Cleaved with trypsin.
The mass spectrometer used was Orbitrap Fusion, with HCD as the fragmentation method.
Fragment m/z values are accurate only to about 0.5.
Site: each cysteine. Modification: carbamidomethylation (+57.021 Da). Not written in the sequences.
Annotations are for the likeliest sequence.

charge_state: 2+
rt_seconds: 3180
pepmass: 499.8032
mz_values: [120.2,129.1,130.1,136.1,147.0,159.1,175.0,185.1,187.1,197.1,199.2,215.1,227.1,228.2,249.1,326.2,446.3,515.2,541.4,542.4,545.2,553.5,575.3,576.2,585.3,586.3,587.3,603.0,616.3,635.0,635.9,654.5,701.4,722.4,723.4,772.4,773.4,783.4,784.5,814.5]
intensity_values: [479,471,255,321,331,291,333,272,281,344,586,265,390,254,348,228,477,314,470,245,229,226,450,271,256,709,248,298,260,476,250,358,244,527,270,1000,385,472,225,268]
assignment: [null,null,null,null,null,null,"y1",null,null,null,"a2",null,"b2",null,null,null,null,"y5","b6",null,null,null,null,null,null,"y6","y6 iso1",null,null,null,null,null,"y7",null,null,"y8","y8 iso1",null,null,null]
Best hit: LLADAGAVLR
Probability correct: 95%
Bonds covered: 6 of 9 | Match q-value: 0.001 | Precursor neutral mass: 997.592 Da